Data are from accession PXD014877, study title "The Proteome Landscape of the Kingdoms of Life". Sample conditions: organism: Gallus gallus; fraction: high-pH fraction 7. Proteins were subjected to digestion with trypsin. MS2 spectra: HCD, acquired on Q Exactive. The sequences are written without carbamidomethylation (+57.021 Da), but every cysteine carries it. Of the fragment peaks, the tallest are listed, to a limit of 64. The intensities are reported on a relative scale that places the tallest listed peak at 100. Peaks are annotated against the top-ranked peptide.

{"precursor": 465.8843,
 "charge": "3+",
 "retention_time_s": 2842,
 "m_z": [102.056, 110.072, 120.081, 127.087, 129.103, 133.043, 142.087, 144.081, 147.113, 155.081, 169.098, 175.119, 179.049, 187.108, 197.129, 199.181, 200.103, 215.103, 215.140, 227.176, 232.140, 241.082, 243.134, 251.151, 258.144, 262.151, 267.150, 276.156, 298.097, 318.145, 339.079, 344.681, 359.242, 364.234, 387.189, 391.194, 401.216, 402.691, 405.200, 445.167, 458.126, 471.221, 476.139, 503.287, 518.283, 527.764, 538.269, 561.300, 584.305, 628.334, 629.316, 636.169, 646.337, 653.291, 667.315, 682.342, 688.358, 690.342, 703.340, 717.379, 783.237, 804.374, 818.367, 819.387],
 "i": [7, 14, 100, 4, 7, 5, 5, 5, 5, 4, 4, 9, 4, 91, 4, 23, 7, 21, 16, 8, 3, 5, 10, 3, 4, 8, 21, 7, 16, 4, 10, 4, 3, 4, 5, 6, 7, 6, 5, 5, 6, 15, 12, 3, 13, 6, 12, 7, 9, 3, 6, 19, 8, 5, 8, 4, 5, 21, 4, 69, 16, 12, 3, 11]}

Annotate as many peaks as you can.
175.119 y1+ | 262.151 y2+ | 391.194 y3+ | 653.291 y5+ | 318.145 y5-H2O++ | 102.056 E immonium | 120.081 F immonium

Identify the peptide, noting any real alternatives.
KLEDQEDFESR
Assignment confidence: high, 99%
Could also be: -

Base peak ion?
The annotation at m/z 120.081 is F immonium, which stands for the immonium ion of phenylalanine.

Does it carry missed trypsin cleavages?
Yes; the enzyme missed 1, after K1.